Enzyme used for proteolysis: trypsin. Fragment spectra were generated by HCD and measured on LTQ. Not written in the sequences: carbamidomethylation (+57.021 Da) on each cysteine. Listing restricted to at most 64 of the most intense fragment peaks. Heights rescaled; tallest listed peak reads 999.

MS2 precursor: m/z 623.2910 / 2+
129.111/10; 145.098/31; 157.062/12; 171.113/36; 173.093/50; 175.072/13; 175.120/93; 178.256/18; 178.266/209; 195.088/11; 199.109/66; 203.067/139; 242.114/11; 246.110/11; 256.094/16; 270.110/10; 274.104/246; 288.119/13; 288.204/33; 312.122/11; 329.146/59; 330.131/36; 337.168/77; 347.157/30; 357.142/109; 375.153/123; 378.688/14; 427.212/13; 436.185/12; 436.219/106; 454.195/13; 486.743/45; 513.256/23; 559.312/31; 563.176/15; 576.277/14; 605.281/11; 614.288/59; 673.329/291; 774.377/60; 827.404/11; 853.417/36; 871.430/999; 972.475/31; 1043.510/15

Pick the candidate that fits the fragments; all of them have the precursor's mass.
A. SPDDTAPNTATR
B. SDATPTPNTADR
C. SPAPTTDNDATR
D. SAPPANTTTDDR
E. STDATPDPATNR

Answer: B, SDATPTPNTADR.

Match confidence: almost certain, 99%
Assigned peaks: 145.098 (internal-AT-CO); 171.113 (internal-TP-CO); 173.093 (internal-AT); 175.072 (a(2)); 175.120 (y(1)); 199.109 (internal-TP); 203.067 (b(2)); 246.110 (a(3)); 256.094 (b(3)-H2O); 270.110 (internal-DAT-H2O); 274.104 (b(3)); 288.119 (internal-DAT); 337.168 (y(6)²⁺); 347.157 (a(4)); 357.142 (b(4)-H2O); 375.153 (b(4)); 378.688 (y(7)-H2O²⁺); 427.212 (y(8)-H2O²⁺); 436.219 (y(8)²⁺); 454.195 (b(5)-H2O); 486.743 (y(9)²⁺); 513.256 (y(10)-H2O²⁺); 576.277 (y(5)); 614.288 (p-H2O²⁺); 673.329 (y(6)); 774.377 (y(7)); 853.417 (y(8)-H2O); 871.430 (y(8)); 972.475 (y(9)); 1043.510 (y(10))